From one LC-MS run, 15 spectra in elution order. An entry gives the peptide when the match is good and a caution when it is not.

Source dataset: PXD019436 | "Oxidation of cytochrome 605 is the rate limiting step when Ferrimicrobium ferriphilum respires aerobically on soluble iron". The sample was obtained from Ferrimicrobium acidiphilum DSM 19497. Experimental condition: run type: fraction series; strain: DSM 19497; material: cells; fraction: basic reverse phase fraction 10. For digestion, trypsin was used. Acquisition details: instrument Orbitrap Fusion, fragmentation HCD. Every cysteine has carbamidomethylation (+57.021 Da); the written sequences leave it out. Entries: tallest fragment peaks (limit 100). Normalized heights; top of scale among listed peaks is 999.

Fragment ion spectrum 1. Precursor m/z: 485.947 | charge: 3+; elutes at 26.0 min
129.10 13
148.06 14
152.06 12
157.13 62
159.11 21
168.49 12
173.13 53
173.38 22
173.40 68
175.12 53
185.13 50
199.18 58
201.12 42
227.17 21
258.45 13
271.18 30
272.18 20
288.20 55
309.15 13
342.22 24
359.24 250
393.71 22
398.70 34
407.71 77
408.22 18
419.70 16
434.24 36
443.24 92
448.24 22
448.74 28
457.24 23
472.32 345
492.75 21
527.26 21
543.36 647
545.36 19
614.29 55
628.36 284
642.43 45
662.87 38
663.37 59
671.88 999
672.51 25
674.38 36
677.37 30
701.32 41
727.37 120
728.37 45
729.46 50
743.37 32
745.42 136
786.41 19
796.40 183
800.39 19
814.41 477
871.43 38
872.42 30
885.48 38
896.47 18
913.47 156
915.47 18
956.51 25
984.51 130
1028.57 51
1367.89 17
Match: ISARPSDSVALAIR (firm)
Annotated peaks: internal-AL-CO = 157.13, a_2 = 173.13, y_1 = 175.12, internal-AL = 185.13, b_2 = 201.12, y_2-NH3 = 271.18, y_5++ = 272.18, y_2 = 288.20, y_3-NH3 = 342.22, y_3 = 359.24, b_8-H2O++ = 398.70, b_8++ = 407.71, b_9-H2O++ = 448.24, b_9++ = 457.24, y_4 = 472.32, y_5 = 543.36, y_12++ = 628.36, y_6 = 642.43, y_13-H2O++ = 662.87, y_13-H2O++ isotope = 663.37, y_13++ = 671.88, b_7 = 727.37, y_7 = 729.46, a_8 = 786.41, b_8-H2O = 796.40, b_8 = 814.41, a_9 = 885.48, b_9 = 913.47, a_10 = 956.51, b_10 = 984.51, y_10 = 1028.57

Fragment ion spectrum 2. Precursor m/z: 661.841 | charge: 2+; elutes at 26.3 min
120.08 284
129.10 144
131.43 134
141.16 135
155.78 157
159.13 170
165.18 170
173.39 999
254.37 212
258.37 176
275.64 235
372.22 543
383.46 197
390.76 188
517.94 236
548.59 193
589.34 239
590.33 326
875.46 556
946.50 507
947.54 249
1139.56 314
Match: FTQAGEVFAPQK (good)
Annotated peaks: imm(F) = 120.08, y_1-H2O = 129.10, y_3 = 372.22, y_5 = 590.33, y_8 = 875.46, y_9 = 946.50

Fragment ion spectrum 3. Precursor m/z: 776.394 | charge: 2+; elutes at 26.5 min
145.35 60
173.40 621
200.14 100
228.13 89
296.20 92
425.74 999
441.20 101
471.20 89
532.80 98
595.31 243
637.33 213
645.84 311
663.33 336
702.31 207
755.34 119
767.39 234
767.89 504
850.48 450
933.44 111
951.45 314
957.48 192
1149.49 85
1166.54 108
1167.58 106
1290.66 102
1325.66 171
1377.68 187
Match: FNPEVDVRPHWR (good)
Annotated peaks: y_6++ = 425.74, internal-PEVD = 441.20, y_8++ = 532.80, y_4 = 595.31, y_10-NH3++ = 637.33, y_10++ = 645.84, b_6 = 702.31, precursor-H2O++ = 767.39, precursor-NH3++ = 767.89, y_6 = 850.48, b_8 = 957.48, y_10 = 1290.66, b_11 = 1377.68

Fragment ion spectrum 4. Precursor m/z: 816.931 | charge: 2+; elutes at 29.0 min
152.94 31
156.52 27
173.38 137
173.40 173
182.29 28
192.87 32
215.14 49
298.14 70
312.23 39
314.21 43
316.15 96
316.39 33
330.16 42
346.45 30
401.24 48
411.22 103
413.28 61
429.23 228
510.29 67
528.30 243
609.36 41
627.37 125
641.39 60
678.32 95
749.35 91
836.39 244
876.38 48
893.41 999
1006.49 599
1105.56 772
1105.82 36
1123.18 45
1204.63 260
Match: VDTLVVIGSANSSNTR (firm)
Annotated peaks: internal-TL = 215.14, b_3-H2O = 298.14, internal-LVV = 312.23, internal-TLV = 314.21, b_3 = 316.15, internal-DTL = 330.16, a_4 = 401.24, b_4-H2O = 411.22, b_4 = 429.23, b_5-H2O = 510.29, b_5 = 528.30, b_6-H2O = 609.36, b_6 = 627.37, y_6 = 678.32, y_7 = 749.35, y_8 = 836.39, y_9-NH3 = 876.38, y_9 = 893.41, y_10 = 1006.49, y_11 = 1105.56, y_12 = 1204.63

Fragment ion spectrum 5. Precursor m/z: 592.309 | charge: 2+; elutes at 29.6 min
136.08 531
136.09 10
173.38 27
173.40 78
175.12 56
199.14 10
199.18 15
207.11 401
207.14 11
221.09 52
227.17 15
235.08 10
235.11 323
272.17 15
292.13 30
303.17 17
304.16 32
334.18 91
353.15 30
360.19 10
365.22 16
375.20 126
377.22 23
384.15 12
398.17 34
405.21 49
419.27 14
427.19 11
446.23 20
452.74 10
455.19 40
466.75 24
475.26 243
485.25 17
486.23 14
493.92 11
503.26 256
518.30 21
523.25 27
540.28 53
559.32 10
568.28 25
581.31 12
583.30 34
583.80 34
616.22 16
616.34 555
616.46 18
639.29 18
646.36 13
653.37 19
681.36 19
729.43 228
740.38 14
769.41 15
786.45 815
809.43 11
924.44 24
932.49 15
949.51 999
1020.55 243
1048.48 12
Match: YAYGLLQAER (firm)
Annotated peaks: imm(Y) = 136.08, y_1 = 175.12, internal-LL-CO = 199.18, a_2 = 207.11, internal-YG = 221.09, internal-LL = 227.17, b_2 = 235.11, internal-AYG = 292.13, y_2 = 304.16, internal-YGL = 334.18, y_6++ = 365.22, y_3 = 375.20, b_3 = 398.17, internal-AYGL = 405.21, a_4 = 427.19, b_4 = 455.19, y_8-NH3++ = 466.75, y_8++ = 475.26, y_4-H2O = 485.25, y_4-NH3 = 486.23, y_4 = 503.26, a_5 = 540.28, b_5 = 568.28, precursor-H2O++ = 583.30, precursor-NH3++ = 583.80, y_5 = 616.34, a_6 = 653.37, b_6 = 681.36, y_6 = 729.43, y_7 = 786.45, b_7 = 809.43, y_8-NH3 = 932.49, y_8 = 949.51, y_9 = 1020.55

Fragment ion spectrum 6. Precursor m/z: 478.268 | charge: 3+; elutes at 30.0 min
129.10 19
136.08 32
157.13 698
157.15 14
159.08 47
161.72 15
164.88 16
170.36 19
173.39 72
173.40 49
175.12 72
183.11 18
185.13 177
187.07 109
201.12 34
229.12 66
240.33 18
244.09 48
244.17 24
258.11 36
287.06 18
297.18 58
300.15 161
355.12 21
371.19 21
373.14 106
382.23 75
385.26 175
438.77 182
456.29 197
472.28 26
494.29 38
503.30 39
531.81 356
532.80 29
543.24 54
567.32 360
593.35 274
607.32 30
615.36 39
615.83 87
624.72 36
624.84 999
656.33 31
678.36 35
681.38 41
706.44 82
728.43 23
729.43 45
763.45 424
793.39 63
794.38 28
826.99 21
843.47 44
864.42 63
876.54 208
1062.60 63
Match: ALDAGELGLHAPIR (firm)
Annotated peaks: a_2 = 157.13, internal-DA-CO = 159.08, y_1 = 175.12, b_2 = 185.13, internal-DA = 187.07, internal-LD-CO = 201.12, internal-LD = 229.12, internal-DAG = 244.09, internal-AGE = 258.11, y_5++ = 297.18, b_3 = 300.15, b_4 = 371.19, internal-DAGE = 373.14, y_7++ = 382.23, y_3 = 385.26, y_8++ = 438.77, y_4 = 456.29, y_9-H2O++ = 494.29, y_9++ = 503.30, y_10++ = 531.81, y_11++ = 567.32, y_5 = 593.35, y_12-H2O++ = 615.83, y_12++ = 624.84, y_13++ = 681.38, y_6 = 706.44, y_7 = 763.45, y_8 = 876.54, y_10 = 1062.60

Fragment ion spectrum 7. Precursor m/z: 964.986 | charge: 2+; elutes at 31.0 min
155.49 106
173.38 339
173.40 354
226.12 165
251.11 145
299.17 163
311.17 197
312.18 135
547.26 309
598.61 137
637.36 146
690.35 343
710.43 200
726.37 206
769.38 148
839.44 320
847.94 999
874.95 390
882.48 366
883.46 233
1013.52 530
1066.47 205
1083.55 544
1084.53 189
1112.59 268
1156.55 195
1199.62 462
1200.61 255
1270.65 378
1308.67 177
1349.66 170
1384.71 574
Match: AYPNVNASVMGDSLVVHR (firm)
Annotated peaks: internal-PNV = 311.17, y_2 = 312.18, y_6 = 710.43, y_16++ = 847.94, y_8 = 882.48, y_9 = 1013.52, y_10 = 1112.59, y_11 = 1199.62, y_12 = 1270.65, y_13 = 1384.71

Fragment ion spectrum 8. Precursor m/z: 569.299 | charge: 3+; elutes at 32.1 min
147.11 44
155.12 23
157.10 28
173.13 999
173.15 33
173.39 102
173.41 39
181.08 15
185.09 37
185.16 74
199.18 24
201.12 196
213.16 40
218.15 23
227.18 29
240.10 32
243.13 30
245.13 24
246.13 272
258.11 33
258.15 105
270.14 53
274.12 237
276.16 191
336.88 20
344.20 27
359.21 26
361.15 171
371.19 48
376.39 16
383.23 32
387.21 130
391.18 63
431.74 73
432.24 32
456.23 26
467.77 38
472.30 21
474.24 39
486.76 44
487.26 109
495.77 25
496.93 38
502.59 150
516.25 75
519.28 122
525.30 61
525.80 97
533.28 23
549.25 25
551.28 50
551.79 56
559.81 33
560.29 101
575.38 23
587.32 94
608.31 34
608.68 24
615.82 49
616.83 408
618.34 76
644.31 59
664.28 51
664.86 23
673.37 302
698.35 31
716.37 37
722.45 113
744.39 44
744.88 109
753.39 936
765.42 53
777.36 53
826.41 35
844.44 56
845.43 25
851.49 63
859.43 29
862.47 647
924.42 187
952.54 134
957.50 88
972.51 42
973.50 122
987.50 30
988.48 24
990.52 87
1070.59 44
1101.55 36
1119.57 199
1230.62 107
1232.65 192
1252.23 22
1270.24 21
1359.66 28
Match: SICLLEQPFVKDEK (firm)
Annotated peaks: y_1 = 147.11, a_2 = 173.13, internal-LL-CO = 199.18, b_2 = 201.12, internal-LL = 227.18, internal-EQ-H2O = 240.10, internal-LE = 243.13, internal-PF = 245.13, internal-IC-CO = 246.13, internal-EQ = 258.11, y_2-H2O = 258.15, internal-IC = 274.12, y_2 = 276.16, internal-PFV = 344.20, b_3 = 361.15, internal-LEQ = 371.19, internal-ICL = 387.21, y_3 = 391.18, y_7++ = 431.74, b_4-H2O = 456.23, b_4 = 474.24, y_8-H2O++ = 486.76, y_8-NH3++ = 487.26, y_8++ = 495.77, y_12+++ = 502.59, internal-CLLE = 516.25, y_4 = 519.28, y_9-H2O++ = 551.28, y_9-H2O++ isotope = 551.79, y_9++ = 560.29, b_5 = 587.32, y_10-NH3++ = 608.31, y_10++ = 616.83, y_5 = 618.34, y_11-NH3++ = 664.86, y_11++ = 673.37, b_6-H2O = 698.35, b_6 = 716.37, y_12-H2O++ = 744.39, y_12-NH3++ = 744.88, y_12++ = 753.39, y_6 = 765.42, b_7-H2O = 826.41, y_7-NH3 = 845.43, y_7 = 862.47, y_8-H2O = 972.51, y_8-NH3 = 973.50, y_8 = 990.52, y_9-H2O = 1101.55, y_9 = 1119.57, y_10 = 1232.65

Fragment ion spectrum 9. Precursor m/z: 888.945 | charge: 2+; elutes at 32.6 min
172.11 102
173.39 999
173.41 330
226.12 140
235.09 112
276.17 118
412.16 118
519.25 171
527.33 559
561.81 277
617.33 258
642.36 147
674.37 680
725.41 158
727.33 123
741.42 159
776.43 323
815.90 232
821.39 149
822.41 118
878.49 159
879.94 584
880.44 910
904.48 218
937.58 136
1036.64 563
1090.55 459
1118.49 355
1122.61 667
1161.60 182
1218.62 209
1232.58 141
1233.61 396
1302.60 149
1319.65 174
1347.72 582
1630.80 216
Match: QWDPQPFHVDPIAAR (good)
Annotated peaks: internal-PQ = 226.12, b_3-H2O = 412.16, y_5 = 527.33, y_10++ = 561.81, y_11-NH3++ = 617.33, y_6 = 642.36, y_12++ = 674.37, y_8 = 878.49, precursor-H2O++ = 879.94, precursor-NH3++ = 880.44, y_10 = 1122.61, y_12 = 1347.72

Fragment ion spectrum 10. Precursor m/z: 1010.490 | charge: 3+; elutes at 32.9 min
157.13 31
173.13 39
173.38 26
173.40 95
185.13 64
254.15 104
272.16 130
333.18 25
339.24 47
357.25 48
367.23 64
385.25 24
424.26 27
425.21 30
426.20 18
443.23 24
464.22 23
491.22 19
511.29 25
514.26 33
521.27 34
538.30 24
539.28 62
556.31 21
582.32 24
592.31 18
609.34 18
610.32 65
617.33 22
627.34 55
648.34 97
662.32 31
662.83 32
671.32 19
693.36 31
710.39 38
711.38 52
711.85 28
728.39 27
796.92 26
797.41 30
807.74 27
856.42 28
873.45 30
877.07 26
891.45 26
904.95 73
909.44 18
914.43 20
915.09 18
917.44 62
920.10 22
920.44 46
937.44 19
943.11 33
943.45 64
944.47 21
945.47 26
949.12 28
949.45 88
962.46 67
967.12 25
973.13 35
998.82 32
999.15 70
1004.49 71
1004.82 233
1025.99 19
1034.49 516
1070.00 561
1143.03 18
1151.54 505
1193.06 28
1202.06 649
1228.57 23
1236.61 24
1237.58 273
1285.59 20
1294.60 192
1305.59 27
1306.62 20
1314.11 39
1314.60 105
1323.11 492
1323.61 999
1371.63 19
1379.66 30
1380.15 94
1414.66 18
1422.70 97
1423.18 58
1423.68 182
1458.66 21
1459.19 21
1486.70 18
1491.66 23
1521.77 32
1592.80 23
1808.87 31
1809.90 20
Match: IASIGNATYAGSDSEAVVSYRPGDLAMGEK (firm)
Annotated peaks: a_2 = 157.13, b_2 = 185.13, b_3-H2O = 254.15, b_3 = 272.16, y_3 = 333.18, a_4 = 357.25, b_4-H2O = 367.23, b_4 = 385.25, b_5-H2O = 424.26, y_4 = 464.22, b_6-H2O = 538.30, b_6-NH3 = 539.28, b_6 = 556.31, b_7-H2O = 609.34, b_7-NH3 = 610.32, b_7 = 627.34, y_6 = 648.34, y_12++ = 662.32, y_12++ isotope = 662.83, b_8-H2O = 710.39, b_8-NH3 = 711.38, y_13++ = 711.85, b_8 = 728.39, y_15++ = 796.92, b_9-H2O = 873.45, b_9 = 891.45, y_17++ = 904.95, y_9 = 917.44, y_27+++ = 920.10, y_27+++ isotope = 920.44, b_10-H2O = 944.47, b_10-NH3 = 945.47, y_28+++ = 949.12, y_28+++ isotope = 949.45, y_18++ = 962.46, precursor-H2O+++ = 1004.49, precursor-NH3+++ = 1004.82, y_20-NH3++ = 1025.99, y_20++ = 1034.49, y_21++ = 1070.00, y_22-NH3++ = 1143.03, y_22++ = 1151.54, y_23-H2O++ = 1193.06, y_23++ = 1202.06, y_24-H2O++ = 1228.57, y_11 = 1236.61, y_24++ = 1237.58, y_25-H2O++ = 1285.59, y_25++ = 1294.60, y_12-NH3 = 1306.62, y_26-H2O++ = 1314.11, y_26-NH3++ = 1314.60, y_26++ = 1323.11, y_12 = 1323.61, y_27++ = 1379.66, y_27++ isotope = 1380.15, y_28-NH3++ = 1414.66, y_13 = 1422.70, y_28++ = 1423.18, y_28++ isotope = 1423.68, y_29++ = 1458.66, b_16-NH3 = 1491.66, y_14 = 1521.77, y_15 = 1592.80, y_17 = 1808.87

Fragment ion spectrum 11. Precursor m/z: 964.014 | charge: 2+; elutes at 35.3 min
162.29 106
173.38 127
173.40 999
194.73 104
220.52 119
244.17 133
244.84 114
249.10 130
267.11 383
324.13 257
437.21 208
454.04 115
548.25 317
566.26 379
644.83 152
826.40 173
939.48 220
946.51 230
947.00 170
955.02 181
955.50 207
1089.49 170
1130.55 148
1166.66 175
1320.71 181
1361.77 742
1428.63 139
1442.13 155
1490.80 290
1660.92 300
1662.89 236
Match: EHGIEPVILLSYGATEAK (good)
Annotated peaks: b_2-H2O = 249.10, b_2 = 267.11, b_3 = 324.13, b_4 = 437.21, b_5-H2O = 548.25, b_5 = 566.26, y_8 = 826.40, y_9 = 939.48, precursor-H2O++ = 955.02, precursor-NH3++ = 955.50, y_13 = 1361.77, y_14 = 1490.80, y_16 = 1660.92

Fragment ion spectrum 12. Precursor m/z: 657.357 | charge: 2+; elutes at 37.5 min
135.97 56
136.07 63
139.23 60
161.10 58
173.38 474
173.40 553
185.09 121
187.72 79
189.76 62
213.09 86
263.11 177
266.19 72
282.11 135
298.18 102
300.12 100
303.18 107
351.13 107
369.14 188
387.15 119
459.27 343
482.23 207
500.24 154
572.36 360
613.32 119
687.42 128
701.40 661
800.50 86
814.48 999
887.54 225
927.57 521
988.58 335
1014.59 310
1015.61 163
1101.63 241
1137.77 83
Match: DPSSLLELGVAGR (firm)
Annotated peaks: a_2 = 185.09, b_2 = 213.09, b_3-H2O = 282.11, b_3 = 300.12, y_3 = 303.18, b_4-H2O = 369.14, b_4 = 387.15, y_5 = 459.27, b_5-H2O = 482.23, b_5 = 500.24, y_6 = 572.36, b_6 = 613.32, y_7 = 701.40, y_8 = 814.48, y_9 = 927.57, y_10 = 1014.59, y_11 = 1101.63

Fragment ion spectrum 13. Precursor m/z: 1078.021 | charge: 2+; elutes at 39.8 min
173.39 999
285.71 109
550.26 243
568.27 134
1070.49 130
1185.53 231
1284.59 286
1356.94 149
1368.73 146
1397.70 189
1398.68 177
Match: AVAGDATTALVDTYDTMNGIR (tentative)
Annotated peaks: b_7-H2O = 568.27, y_9 = 1070.49, y_10 = 1185.53, y_11 = 1284.59, y_12 = 1397.70

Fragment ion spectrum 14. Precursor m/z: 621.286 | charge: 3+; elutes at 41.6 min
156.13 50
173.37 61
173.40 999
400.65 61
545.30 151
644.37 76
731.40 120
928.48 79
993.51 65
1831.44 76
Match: AFFADMGEDFSVEQLR (good)
Annotated peaks: y_4 = 545.30, y_5 = 644.37, y_6 = 731.40, y_8 = 993.51

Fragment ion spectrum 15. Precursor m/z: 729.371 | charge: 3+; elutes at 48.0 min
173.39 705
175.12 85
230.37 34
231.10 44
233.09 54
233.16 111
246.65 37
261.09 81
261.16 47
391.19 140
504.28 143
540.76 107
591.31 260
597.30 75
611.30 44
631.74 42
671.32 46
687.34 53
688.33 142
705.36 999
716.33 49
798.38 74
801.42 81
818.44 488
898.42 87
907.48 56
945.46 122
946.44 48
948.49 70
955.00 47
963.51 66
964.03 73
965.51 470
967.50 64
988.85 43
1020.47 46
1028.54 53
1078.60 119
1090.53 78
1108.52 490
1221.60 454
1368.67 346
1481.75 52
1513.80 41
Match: MELLSHSFYLFINSLTDR (firm)
Annotated peaks: y_1 = 175.12, a_2 = 233.09, internal-LF-CO = 233.16, b_2 = 261.09, internal-LF = 261.16, y_3 = 391.19, y_4 = 504.28, y_5 = 591.31, b_10++ = 611.30, y_6-H2O = 687.34, y_6-NH3 = 688.33, y_6 = 705.36, b_7 = 798.38, y_7-NH3 = 801.42, y_7 = 818.44, b_8 = 945.46, y_8-NH3 = 948.49, y_16-NH3++ = 955.00, y_16++ = 963.51, y_8 = 965.51, y_9 = 1078.60, b_9 = 1108.52, b_10 = 1221.60, b_11 = 1368.67, b_12 = 1481.75